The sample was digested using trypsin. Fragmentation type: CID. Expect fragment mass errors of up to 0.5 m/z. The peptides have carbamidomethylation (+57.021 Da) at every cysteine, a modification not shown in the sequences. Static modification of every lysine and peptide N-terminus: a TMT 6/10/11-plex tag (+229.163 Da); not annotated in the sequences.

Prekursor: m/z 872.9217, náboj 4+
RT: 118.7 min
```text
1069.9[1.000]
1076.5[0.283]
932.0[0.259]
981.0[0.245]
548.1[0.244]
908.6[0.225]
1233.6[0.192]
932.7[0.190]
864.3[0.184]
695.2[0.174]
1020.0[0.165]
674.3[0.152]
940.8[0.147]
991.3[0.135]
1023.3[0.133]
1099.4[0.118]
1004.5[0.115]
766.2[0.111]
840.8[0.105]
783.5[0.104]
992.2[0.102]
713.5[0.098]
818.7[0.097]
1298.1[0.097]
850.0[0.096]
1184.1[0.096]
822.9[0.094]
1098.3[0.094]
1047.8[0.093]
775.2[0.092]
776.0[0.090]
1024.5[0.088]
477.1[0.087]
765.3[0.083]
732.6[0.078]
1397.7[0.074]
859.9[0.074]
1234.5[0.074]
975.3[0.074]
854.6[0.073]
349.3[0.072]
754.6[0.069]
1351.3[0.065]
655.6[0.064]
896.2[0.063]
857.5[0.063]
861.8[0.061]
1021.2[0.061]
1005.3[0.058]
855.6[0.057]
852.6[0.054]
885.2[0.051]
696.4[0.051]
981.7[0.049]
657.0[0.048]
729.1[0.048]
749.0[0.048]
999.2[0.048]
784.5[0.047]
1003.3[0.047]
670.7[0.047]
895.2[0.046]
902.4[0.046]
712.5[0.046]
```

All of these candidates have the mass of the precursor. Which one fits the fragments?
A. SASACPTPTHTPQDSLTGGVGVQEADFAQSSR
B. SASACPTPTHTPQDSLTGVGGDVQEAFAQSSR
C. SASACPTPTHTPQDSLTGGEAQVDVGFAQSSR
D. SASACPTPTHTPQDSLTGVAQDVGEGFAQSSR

Option: B; peptide: SASACPTPTHTPQDSLTGVGGDVQEAFAQSSR. Counting the matched b and y ions gives 17 for A, 24 for B, 16 for C and 18 for D.

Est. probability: 99%
What each peak is: 477.1 y4, 548.1 y5, 670.7 b11^2, 695.2 y6, 696.4 y6 M+1, 766.2 y7, 775.2 a6, 783.5 b13^2, 840.8 b14^2, 895.2 y8, 932.0 b16-18^2, 940.8 b16^2, 991.3 b17^2, 1020.0 b18^2, 1023.3 y9, 1024.5 y9 M+1, 1069.9 b19^2, 1098.3 b20^2, 1184.1 b22^2, 1233.6 b23^2, 1397.7 b26^2